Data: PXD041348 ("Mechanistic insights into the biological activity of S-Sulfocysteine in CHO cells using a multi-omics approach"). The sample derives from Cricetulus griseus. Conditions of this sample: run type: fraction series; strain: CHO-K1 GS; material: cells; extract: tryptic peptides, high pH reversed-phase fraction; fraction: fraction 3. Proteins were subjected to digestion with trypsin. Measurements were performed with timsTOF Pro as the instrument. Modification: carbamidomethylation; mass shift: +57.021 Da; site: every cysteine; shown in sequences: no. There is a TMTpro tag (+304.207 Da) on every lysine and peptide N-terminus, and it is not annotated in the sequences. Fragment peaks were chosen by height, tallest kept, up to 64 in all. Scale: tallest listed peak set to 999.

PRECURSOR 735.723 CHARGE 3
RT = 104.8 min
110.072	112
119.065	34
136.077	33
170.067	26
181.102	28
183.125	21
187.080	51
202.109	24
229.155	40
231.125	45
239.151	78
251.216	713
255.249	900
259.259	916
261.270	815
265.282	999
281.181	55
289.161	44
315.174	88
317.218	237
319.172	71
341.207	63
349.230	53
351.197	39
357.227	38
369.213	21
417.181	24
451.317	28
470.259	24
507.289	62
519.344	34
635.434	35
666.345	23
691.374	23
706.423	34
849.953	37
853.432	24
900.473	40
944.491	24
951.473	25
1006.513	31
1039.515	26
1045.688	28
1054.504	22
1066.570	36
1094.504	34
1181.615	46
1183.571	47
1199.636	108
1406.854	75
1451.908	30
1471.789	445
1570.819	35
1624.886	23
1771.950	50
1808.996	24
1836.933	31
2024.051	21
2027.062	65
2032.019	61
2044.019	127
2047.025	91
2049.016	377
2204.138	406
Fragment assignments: y(3) +GSR at 319.172; y(6)^2 +KFD at 507.289; y(8) +AD at 1199.636; b(2) +TL at 519.344; b(6) at 1006.513; b(9) +ADK at 1624.886; b(10) +F at 1771.950; y(8)-H2O at 1181.615
Hits:
#1 TLWGEDADKFDGSR: 0.40
Measured neutral mass: 2204.147 Da